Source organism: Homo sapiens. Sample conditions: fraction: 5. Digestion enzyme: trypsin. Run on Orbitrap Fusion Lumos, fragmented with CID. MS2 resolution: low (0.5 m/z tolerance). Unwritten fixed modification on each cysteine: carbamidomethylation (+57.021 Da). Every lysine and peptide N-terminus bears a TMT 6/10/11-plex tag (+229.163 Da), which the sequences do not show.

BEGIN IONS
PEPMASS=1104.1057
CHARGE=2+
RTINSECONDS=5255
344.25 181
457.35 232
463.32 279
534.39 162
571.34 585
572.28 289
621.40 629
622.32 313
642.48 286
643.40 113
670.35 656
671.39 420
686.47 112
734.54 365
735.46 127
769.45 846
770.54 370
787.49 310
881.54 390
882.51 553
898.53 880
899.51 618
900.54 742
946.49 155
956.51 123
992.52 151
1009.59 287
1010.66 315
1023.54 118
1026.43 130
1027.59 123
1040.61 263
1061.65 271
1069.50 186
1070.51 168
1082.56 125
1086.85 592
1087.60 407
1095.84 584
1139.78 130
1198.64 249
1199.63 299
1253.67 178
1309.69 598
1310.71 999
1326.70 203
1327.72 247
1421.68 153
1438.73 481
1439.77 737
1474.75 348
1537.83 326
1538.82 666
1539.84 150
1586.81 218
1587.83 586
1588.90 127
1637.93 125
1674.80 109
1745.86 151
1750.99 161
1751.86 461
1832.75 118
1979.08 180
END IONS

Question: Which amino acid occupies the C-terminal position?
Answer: K, lysine.

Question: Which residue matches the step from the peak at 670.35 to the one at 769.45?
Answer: The residue mass of valine (V) is 99.07, which matches the gap of 99.10.

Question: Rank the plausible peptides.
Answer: NINVVEGNEQFISASK (99%)

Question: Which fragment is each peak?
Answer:
898.53  b6
769.45  b5
670.35  b4
621.40  y4
899.51  b6 iso1
1309.69  y10
571.34  b3
1438.73  y11
881.54  y6
770.54  b5 iso1
734.54  y5
1537.83  y12
622.32  y4 iso1
572.28  b3 iso1
1009.59  y7
642.48  a4
463.32  y2
1198.64  b9
457.35  b2
1586.81  b12
1326.70  b10
1069.50  b8
344.25  b1
534.39  y3
1750.99  y14
1421.68  y11-NH3
992.52  y7-NH3
735.46  y5 iso1